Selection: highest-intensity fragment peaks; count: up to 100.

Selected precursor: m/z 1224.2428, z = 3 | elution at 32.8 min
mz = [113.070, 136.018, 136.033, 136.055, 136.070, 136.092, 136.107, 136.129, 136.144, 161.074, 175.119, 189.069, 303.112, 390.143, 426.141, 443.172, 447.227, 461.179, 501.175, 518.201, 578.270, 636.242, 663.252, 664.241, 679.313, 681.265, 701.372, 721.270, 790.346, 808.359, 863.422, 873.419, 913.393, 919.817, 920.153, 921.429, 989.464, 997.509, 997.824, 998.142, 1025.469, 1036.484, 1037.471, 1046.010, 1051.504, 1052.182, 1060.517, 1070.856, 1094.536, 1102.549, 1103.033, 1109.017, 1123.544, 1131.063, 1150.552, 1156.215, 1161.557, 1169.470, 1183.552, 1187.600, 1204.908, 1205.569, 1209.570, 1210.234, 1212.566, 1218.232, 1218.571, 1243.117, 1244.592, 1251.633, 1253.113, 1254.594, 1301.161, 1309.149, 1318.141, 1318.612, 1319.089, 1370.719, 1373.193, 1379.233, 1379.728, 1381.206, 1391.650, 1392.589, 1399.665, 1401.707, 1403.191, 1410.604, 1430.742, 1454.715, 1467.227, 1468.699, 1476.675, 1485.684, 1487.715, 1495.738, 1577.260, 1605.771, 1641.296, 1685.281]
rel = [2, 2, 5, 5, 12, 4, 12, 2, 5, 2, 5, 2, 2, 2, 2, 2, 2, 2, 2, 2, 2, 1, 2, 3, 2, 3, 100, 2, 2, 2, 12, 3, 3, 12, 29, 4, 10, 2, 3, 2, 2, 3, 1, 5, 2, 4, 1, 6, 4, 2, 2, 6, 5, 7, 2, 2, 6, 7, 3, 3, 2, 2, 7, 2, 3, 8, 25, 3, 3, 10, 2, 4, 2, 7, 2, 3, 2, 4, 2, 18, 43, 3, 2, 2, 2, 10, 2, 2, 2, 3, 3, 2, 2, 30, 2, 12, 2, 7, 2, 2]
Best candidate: GMNSAGYGMGKDQLGLIHDRDTVAFYGDPAWTAR - 99%
PTMs: none | Elemental formula: C160H240N46O50S2 | Calculated mass: 3669.7093 Da | Error: -0.7 ppm | Precursor neutral mass: 3669.707 Da
Explained peaks: a2 (161.074) | y1 (175.119) | b2 (189.069) | b3 (303.112) | b4 (390.143) | b5-H2O (443.172) | b5 (461.179) | b6-NH3 (501.175) | b6 (518.201) | b7-H2O (663.252) | b7-NH3 (664.241) | b7 (681.265) | y6 (701.372) | b8-NH3 (721.270) | y15²⁺ (863.422) | y8 (873.419) | y17²⁺ (989.464) | y9 (1036.484) | y18²⁺ (1046.010) | b20²⁺ (1051.504) | y19²⁺ (1102.549) | b21²⁺ (1109.017) | y31³⁺ (1123.544) | y20²⁺ (1131.063) | y32³⁺ (1161.557) | b12 (1169.470) | y10 (1183.552) | y21²⁺ (1187.600) | precursor-H2O³⁺ (1218.232) | precursor-NH3³⁺ (1218.571) | y22-NH3²⁺ (1243.117) | b24²⁺ (1244.592) | y22²⁺ (1251.633) | y11 (1254.594) | y23²⁺ (1309.149) | b25²⁺ (1318.141) | y24²⁺ (1373.193) | b14-H2O (1392.589) | b26²⁺ (1399.665) | y25²⁺ (1401.707) | b14 (1410.604) | y13 (1454.715) | y26²⁺ (1467.227) | b28-H2O²⁺ (1476.675) | b28²⁺ (1485.684) | y27²⁺ (1495.738) | y28²⁺ (1577.260) | y29²⁺ (1605.771) | y30²⁺ (1641.296)

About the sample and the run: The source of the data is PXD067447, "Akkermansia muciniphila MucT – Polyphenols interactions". Species: Akkermansia muciniphila ATCC BAA-835. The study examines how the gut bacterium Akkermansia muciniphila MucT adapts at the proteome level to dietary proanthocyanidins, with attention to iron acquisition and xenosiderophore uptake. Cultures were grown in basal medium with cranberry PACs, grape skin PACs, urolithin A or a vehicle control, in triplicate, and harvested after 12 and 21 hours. Protein cleavage by trypsin. Spectra from Orbitrap Exploris 480, fragmentation method HCD.